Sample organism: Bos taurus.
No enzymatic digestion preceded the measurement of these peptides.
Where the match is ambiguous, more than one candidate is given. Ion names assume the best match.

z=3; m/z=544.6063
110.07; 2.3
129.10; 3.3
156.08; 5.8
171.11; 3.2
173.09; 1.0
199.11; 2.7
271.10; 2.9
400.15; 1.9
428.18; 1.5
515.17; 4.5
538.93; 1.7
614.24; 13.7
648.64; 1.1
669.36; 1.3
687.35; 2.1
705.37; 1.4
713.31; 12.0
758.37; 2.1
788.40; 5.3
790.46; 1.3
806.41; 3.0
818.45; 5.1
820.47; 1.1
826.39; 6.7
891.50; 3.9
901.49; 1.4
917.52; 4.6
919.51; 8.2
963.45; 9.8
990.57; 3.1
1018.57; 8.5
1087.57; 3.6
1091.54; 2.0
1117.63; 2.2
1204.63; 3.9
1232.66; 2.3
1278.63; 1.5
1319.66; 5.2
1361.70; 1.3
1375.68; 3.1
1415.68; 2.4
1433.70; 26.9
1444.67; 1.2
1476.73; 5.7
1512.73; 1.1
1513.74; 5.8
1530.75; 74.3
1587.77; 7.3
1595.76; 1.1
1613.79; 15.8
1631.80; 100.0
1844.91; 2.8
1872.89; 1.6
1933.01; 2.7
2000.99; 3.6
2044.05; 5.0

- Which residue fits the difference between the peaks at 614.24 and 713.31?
  Observed difference: 99.07. Matching residue: valine (V). Residue mass: 99.07.

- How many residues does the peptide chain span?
  Length: 14 residues.

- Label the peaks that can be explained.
  Imm-H 110.07
y(1) 156.08
a(2) 171.11
b(2) 199.11
y(2) 271.10
y(3) 400.15
b(4) 428.18
y(4) 515.17
prec-NH3³⁺ 538.93
y(5) 614.24
b(6) 669.36
int. PNDLKH 705.37
y(6) 713.31
b(7)-H2O 788.40
b(7) 806.41
y(7) 826.39
b(8)-H2O 901.49
y(8) 963.45
a(9) 990.57
b(9) 1018.57
y(9) 1091.54
b(10) 1117.63
y(10) 1204.63
b(11) 1232.66
y(11) 1319.66
b(12) 1361.70
y(12)-H2O 1415.68
y(12) 1433.70
b(13) 1476.73
y(13)-H2O 1512.73
y(13)-NH3 1513.74
y(13) 1530.75
prec 1631.80

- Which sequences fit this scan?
  #1 TPNDLKHLVVDEDH | secure

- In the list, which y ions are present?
  y1, y2, y3, y4, y5, y6, y7, y8, y9, y10, y11, y12 and y13.